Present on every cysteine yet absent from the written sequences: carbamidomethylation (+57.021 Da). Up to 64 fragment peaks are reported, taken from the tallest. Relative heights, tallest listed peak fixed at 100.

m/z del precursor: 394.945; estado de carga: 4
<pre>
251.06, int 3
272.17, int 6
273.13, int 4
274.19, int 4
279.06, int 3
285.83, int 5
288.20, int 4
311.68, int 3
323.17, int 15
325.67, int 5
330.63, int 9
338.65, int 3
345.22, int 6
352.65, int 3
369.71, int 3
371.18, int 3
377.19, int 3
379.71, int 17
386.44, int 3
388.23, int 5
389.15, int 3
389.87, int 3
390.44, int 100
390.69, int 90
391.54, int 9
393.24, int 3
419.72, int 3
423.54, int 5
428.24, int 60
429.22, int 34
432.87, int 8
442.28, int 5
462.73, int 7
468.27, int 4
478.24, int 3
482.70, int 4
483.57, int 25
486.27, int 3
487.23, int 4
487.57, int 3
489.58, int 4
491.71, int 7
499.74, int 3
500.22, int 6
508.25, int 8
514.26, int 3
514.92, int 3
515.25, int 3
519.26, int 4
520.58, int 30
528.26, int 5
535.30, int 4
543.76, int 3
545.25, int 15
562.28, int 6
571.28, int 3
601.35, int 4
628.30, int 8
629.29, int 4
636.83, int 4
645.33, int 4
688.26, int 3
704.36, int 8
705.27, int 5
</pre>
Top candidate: QYNRCPLCGRPR [confident]
Modifications: only the fixed ones; Calculated mass: 1575.7511 Da; Matched intensity: 66%; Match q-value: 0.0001; Protein match: Small ribosomal subunit protein uS14B (rpsZ, Q1D762); Residues: 20-31; Species: Myxococcus xanthus; Observed mass: 1575.751 Da
Interpreted peaks: 272.17 [y2] | 273.13 [b4-17^2] | 285.83 [y7^3] | 323.17 [y5^2] | 352.65 [b5-18^2] | 379.71 [y6^2] | 389.15 [b3-17] | 390.44 [precursor-18^4] | 390.69 [precursor-17^4] | 419.72 [y7-17^2] | 428.24 [y7^2] | 429.22 [y10^3] | 468.27 [y4-17] | 483.57 [y11^3] | 499.74 [y8-17^2] | 508.25 [y8^2] | 545.25 [b4-17] | 562.28 [b4] | 628.30 [y5-17] | 645.33 [y5]

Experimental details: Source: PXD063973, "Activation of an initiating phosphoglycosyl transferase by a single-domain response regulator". The sample comes from Myxococcus xanthus DK 1622. Recorded for this sample: strain: DK1622 background; material: cells. The protein sample was treated with trypsin for digestion. Instrument: Orbitrap Exploris 480, HCD.